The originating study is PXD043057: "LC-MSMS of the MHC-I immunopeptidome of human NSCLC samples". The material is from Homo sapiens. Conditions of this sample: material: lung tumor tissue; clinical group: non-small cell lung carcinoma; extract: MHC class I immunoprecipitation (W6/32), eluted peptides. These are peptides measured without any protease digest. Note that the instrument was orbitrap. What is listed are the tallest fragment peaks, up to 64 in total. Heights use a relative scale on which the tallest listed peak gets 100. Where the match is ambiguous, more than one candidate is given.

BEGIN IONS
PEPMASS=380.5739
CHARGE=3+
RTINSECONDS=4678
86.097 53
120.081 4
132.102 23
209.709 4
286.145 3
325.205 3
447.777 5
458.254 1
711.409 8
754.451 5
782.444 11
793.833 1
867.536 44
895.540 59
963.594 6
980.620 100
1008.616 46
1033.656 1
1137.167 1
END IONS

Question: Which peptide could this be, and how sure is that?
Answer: RVMAPRALLL (confidence 0.98)

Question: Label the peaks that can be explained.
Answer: [(86.097, "immonium L/I"), (132.102, "y1"), (458.254, "b4"), (711.409, "b6"), (754.451, "a7"), (782.444, "b7"), (867.536, "a8"), (895.540, "b8"), (980.620, "a9"), (1008.616, "b9")]

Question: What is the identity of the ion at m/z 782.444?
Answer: Ion b7 is the peak at m/z 782.444: the first 7 residues (RVMAPRA), charge 1+.

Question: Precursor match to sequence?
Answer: The expected m/z is 380.5742, making the error -0.9 ppm.